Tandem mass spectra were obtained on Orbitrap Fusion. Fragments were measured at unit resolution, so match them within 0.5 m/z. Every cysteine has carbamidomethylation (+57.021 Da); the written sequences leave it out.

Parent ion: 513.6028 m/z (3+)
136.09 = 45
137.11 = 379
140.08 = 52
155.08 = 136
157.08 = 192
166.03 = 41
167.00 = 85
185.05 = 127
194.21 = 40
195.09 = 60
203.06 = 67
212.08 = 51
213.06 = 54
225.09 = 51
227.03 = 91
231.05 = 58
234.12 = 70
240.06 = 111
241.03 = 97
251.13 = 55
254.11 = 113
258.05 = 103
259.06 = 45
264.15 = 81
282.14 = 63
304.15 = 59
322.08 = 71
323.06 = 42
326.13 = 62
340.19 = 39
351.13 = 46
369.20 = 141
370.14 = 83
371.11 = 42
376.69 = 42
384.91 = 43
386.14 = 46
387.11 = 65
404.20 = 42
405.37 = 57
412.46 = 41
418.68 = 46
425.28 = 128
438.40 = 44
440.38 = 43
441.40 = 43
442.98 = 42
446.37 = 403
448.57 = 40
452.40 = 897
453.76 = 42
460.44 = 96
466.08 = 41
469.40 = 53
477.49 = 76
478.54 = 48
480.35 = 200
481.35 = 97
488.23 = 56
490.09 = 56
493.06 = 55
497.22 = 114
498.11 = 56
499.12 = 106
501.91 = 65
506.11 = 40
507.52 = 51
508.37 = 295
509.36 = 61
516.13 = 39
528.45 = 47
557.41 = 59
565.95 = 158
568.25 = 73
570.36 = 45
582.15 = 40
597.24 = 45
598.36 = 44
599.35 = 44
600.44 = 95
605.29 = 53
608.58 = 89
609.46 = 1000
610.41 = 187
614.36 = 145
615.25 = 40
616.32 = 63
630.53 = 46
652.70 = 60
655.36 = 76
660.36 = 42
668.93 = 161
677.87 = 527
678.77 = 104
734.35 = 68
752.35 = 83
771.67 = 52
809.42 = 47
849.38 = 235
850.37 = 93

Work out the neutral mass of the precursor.
1537.787 Da, calculated as (m/z − 1.00728) × 3.

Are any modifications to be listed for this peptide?
Yes, this peptide carries a heavy SILAC label on R6 and a heavy SILAC label on R14.

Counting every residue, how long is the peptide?
Residues: 14.

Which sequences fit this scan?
{"ALHSDR[Label:13C(6)15N(4)]PPSASQPR[Label:13C(6)15N(4)]": "near certain, 98%"}

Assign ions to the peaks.
157.08	a2
167.00	b2-H2O or y1-H2O
185.05	y1 or b2
264.15	y2-H2O
282.14	y2
322.08	b3
425.28	y8^2
446.37	y12-H2O^3 or b13-H2O^3
452.40	y12^3 or b13^3
497.22	y4
508.37	y9^2
565.95	y10^2
568.25	y5
600.44	y11-H2O^2
609.46	y11^2
655.36	y6
668.93	b13-H2O^2 or y12-H2O^2
677.87	y12^2 or b13^2
752.35	y7
849.38	y8
850.37	y8 13C

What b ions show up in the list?
b3.

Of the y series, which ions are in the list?
y2, y4, y5, y6, y7, y8, y9, y10 and y11.

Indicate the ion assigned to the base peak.
It is y11^2 at m/z 609.46: the last 11 residues (SDRPPSASQPR), charge 2+.

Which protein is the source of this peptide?
von Willebrand factor A domain-containing protein 5A (VWA5A, O00534), residues 631 to 644.